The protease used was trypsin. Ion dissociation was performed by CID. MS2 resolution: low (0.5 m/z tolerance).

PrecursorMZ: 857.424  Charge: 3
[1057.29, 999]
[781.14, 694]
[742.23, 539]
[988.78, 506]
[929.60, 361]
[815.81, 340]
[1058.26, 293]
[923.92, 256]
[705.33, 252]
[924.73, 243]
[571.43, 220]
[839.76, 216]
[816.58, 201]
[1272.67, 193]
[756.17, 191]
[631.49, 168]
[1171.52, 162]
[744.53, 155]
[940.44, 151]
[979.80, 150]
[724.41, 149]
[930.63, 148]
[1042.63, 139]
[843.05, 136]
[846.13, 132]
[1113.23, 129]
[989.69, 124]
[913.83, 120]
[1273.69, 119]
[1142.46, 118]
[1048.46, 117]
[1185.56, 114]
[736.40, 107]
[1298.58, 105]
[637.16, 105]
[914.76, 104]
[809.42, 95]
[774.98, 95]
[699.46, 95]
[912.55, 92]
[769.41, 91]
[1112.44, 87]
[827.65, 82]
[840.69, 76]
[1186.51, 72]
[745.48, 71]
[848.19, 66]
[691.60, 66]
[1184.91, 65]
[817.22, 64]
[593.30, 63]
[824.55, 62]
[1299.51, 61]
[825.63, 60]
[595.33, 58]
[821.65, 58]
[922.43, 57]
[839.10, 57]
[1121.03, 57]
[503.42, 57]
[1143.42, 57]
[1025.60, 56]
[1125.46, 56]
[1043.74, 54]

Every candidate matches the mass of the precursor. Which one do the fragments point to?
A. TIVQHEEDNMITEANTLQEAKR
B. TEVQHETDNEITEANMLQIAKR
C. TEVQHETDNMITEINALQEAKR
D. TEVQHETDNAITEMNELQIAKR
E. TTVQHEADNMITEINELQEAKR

C, that is, TEVQHETDNMITEINALQEAKR. b and y ions matched to peaks: 5 for A, 11 for B, 22 for C, 11 for D and 5 for E.

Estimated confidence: 99%
Interpreted peaks:
mz,ion
503.42,y4+
593.30,b10++
595.33,b5+
631.49,y5+
637.16,y11++
705.33,y18+++
724.41,b6+
744.53,y6+
745.48,y6+ 13C
781.14,y20+++
815.81,y14++
821.65,b14++
912.55,y8-NH3+ or a8+
922.43,b8-H2O+
923.92,y16++
929.60,y8+
930.63,y8+ 13C
940.44,b8+
988.78,y17++
1042.63,y9+
1043.74,y9+ 13C
1057.29,y18++
1121.03,y19++
1185.56,b10+
1186.51,b10+ 13C
1272.67,y11+
1273.69,y11+ 13C
1298.58,b11+
1299.51,b11+ 13C